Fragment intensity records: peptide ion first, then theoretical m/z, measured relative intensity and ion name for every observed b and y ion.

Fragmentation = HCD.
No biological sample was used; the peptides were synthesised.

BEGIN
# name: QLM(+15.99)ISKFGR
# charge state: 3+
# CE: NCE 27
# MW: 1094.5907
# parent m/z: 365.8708
#mz	Rel. Int.	assignment
717.396	2	b6
707.420	10	y6
594.336	49	y5
507.304	29	y4
484.273	14	y8(2+)
427.731	29	y7(2+)
389.185	4	b3
379.209	100	y3
359.202	10	b6(2+)
354.214	22	y6(2+)
297.672	31	y5(2+)
254.156	10	y4(2+)
242.150	1	b2
232.140	32	y2
190.108	6	y3(2+)
175.119	9	y1
END

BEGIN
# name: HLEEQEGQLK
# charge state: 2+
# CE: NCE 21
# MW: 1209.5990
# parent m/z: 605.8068
#mz	Rel. Int.	assignment
1073.547	36	y9
1064.501	12	b9
960.463	100	y8
951.417	13	b8
831.421	16	y7
766.337	11	b6
702.378	5	y6
637.294	4	b5
574.320	5	y5
537.277	8	y9(2+)
532.754	4	b9(2+)
509.235	8	b4
445.277	11	y4
380.193	11	b3
260.197	9	y2
251.150	89	b2
147.113	12	y1
END

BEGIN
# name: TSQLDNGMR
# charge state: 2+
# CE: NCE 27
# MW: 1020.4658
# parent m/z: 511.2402
#mz	Rel. Int.	assignment
920.425	11	y8
833.393	55	y7
705.335	100	y6
592.251	73	y5
477.224	26	y4
460.716	12	y8(2+)
430.230	7	b4
417.200	20	y7(2+)
363.181	17	y3
317.146	17	b3
306.159	3	y2
296.629	2	y5(2+)
189.087	33	b2
175.119	15	y1
END

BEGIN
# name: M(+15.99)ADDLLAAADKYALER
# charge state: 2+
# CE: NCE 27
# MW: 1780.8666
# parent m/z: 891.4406
#mz	Rel. Int.	assignment
1220.663	55	y11
1107.579	100	y10
1036.542	73	y9
965.505	55	y8
894.468	27	y7
817.376	9	b8
782.404	18	y14(2+)
779.441	27	y6
746.339	18	b7
724.891	18	y13(2+)
675.302	27	b6
667.377	27	y12(2+)
651.346	18	y5
562.218	36	b5
488.283	9	y4
449.134	45	b4
334.107	9	b3
219.080	18	b2
175.119	18	y1
END

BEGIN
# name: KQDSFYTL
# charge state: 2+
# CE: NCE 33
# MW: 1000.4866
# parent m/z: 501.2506
#mz	Rel. Int.	assignment
870.399	24	b7
769.352	72	b6
606.288	89	b5
459.220	13	b4
435.703	7	b7(2+)
396.213	1	y3
372.188	16	b3
257.161	8	b2
233.150	100	y2
132.102	95	y1
END

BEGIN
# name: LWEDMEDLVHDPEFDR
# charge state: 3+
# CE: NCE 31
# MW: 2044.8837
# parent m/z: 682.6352
#mz	Rel. Int.	assignment
1371.618	3	y11
1242.575	5	y10
1127.548	6	y9
1014.464	20	y8
966.907	16	y15(2+)
919.350	1	b7
915.396	50	y7
873.867	53	y14(2+)
809.346	25	y13(2+)
778.337	24	y6
751.833	20	y12(2+)
686.312	9	y11(2+)
663.310	100	y5
621.791	6	y10(2+)
564.278	5	y9(2+)
507.736	6	y8(2+)
458.201	14	y7(2+)
437.214	6	y3
429.213	2	b3
300.171	35	b2
175.119	15	y1
END

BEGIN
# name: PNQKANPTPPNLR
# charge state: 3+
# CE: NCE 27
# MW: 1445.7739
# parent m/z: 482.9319
#mz	Rel. Int.	assignment
851.437	2	b8
794.452	5	y7
697.399	3	y6
675.368	7	y12(2+)
653.337	8	b6
618.346	2	y11(2+)
596.352	100	y5
554.317	2	y10(2+)
539.294	2	b5
499.299	12	y4
474.749	2	b9(2+)
468.257	4	b4
426.222	26	b8(2+)
397.730	3	y7(2+)
375.698	5	b7(2+)
340.162	3	b3
327.172	2	b6(2+)
298.679	18	y5(2+)
212.103	5	b2
175.119	2	y1
END

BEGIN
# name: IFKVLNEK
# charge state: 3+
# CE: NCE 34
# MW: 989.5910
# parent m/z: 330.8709
#mz	Rel. Int.	assignment
730.446	16	y6
602.351	58	y5
503.282	32	y4
488.323	6	b4
390.198	37	y3
365.727	4	y6(2+)
276.155	30	y2
261.160	3	b2
147.113	100	y1
END